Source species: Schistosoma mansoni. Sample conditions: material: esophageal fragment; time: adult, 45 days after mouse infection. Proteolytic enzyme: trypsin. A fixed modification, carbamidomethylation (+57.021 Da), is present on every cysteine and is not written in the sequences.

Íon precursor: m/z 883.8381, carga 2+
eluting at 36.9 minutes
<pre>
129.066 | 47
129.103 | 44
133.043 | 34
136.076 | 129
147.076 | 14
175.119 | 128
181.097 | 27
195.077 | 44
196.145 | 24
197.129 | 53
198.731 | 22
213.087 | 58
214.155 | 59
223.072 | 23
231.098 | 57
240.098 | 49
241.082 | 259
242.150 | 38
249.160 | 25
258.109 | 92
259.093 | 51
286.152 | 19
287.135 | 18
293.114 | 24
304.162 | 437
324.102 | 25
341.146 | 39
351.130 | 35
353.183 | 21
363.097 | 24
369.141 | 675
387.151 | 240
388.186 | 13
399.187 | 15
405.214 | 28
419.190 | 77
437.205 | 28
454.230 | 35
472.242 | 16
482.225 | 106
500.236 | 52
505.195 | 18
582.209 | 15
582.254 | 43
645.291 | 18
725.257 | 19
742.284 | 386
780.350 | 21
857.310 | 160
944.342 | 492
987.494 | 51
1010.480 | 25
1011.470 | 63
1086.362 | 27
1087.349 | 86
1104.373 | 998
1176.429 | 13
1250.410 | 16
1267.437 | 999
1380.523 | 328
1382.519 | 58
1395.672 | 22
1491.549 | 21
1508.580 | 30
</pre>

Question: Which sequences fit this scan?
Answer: EEQLYCSDCYDER
Match confidence: very high

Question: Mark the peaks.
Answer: 133.043 = Imm-C(cam) | 136.076 = Imm-Y | 175.119 = y1 | 214.155 = internal QL-CO | 231.098 = a2 | 240.098 = internal EQ-H2O | 241.082 = b2-H2O | 242.150 = internal QL | 258.109 = internal EQ | 259.093 = b2 | 286.152 = y2-H2O | 287.135 = y2-NH3 | 304.162 = y2 | 324.102 = internal YC | 363.097 = internal CSD | 369.141 = b3-H2O | 387.151 = b3 | 405.214 = internal QLY | 419.190 = y3 | 472.242 = a4 | 482.225 = b4-H2O | 500.236 = b4 | 582.254 = y4 | 645.291 = b5-H2O | 725.257 = y5-NH3 | 742.284 = y5 | 857.310 = y6 | 944.342 = y7 | 1086.362 = y8-H2O | 1087.349 = y8-NH3 | 1104.373 = y8 | 1250.410 = y9-NH3 | 1267.437 = y9 | 1380.523 = y10 | 1491.549 = y11-NH3 | 1508.580 = y11

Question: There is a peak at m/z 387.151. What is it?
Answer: m/z 387.151 is due to b3, that is, the first 3 residues (EEQ), charge 1+.

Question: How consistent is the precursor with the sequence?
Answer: Taking 883.8353 as the calculated m/z, the error equals +3.2 ppm.

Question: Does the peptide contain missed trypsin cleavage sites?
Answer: Zero missed sites.

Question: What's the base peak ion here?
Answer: Peak m/z 1267.437 -> y9: the last 9 residues (YCSDCYDER), charge 1+.